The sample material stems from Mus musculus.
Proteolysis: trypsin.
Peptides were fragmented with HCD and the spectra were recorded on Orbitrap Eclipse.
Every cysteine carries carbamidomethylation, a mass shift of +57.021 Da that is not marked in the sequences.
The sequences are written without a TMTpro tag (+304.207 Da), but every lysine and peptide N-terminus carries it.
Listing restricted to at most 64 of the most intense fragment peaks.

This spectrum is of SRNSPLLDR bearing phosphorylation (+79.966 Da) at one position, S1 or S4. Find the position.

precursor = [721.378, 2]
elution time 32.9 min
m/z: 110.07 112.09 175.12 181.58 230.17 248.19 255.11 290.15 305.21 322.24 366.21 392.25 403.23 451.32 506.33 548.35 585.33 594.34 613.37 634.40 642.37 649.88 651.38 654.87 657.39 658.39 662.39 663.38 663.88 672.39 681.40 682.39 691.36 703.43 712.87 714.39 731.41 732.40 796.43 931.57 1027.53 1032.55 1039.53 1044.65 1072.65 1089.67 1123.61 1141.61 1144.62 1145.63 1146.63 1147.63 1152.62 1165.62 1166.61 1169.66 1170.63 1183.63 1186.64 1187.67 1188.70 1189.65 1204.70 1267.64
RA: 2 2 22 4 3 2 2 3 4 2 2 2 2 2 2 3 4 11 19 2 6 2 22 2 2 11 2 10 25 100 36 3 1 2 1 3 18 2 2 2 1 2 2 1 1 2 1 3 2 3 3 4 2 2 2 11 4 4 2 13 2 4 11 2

The site is S4, that is, SRNS(ph)PLLDR. ion(s): b1 at 392.25, b2 at 548.35 and b3 at 662.39 | fits: S4 | does not fit: S1.

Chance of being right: 0.99
Annotated peaks: [(175.12, "y1"), (290.15, "y2"), (403.23, "y3"), (613.37, "y5"), (392.25, "b1"), (548.35, "b2"), (662.39, "b3"), (1039.53, "b6"), (1267.64, "b8"), (682.39, "y6-H3PO4"), (796.43, "y7-H3PO4"), (731.41, "b4-H3PO4"), (366.21, "b4-H3PO4 2+"), (1169.66, "b8-H3PO4"), (585.33, "b8-H3PO4 2+"), (634.40, "a3"), (672.39, "precursor-H3PO4 2+"), (712.87, "precursor-NH3 2+"), (112.09, "imm(R-NH3)"), (305.21, "cleaved tag")]